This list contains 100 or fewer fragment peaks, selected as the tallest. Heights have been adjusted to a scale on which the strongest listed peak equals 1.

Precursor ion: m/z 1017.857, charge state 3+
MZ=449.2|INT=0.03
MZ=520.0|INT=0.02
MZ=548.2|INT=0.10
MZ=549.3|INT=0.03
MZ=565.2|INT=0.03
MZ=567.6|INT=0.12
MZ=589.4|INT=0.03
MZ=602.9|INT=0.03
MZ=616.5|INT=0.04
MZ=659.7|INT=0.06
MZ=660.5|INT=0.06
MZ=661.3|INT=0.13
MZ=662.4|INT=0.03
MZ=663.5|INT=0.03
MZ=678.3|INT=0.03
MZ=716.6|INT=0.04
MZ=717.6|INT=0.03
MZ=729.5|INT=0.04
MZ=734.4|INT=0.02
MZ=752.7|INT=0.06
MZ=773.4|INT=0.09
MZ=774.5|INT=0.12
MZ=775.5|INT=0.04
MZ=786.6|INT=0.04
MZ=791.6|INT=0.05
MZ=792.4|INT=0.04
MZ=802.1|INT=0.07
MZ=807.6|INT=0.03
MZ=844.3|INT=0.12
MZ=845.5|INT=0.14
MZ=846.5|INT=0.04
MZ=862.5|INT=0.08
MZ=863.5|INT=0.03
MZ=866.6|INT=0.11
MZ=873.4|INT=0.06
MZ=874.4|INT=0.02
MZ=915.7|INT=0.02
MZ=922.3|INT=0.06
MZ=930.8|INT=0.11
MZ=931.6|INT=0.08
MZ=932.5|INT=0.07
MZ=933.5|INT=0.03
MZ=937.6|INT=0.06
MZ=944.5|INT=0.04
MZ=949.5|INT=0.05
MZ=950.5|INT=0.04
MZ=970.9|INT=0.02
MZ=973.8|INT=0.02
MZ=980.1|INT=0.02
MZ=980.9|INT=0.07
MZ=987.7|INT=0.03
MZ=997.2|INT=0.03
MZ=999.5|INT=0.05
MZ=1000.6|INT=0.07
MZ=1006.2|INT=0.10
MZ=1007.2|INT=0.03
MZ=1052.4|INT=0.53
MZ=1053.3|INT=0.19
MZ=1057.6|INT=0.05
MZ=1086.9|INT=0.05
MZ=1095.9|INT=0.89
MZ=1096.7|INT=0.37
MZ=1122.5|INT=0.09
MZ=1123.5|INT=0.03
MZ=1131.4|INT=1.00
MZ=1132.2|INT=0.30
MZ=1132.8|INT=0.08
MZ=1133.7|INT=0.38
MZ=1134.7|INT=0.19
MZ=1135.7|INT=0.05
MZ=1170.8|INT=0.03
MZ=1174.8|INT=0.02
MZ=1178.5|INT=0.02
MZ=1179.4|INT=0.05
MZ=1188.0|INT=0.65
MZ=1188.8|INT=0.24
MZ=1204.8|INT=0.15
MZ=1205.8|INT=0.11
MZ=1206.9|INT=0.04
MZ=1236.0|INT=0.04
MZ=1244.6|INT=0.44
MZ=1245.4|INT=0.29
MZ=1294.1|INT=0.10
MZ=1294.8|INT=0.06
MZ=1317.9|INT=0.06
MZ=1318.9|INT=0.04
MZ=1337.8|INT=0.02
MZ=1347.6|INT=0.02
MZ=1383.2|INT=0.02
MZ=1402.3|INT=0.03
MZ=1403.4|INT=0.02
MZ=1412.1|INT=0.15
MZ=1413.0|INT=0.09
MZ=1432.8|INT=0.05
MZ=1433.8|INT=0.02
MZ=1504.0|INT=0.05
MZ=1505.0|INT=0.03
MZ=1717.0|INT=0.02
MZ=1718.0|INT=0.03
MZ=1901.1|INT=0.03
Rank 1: no peptide assigned
Measured neutral mass: 3050.549 Da

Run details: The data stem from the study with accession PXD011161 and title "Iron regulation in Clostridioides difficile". The biological source of the sample is Clostridioides difficile 050-P50-2011. Conditions of this sample: material: cells (cytoplasmic proteome); genotype: wild type; treatment: high iron; dose: 15 µM iron; time: exponential growth phase; medium: Clostridium difficile minimal medium (CDMM). Digestion of the proteins employed trypsin. Spectra from LTQ Orbitrap Elite, fragmentation method CID. Low-resolution MS/MS; allow 0.5 m/z on fragment masses.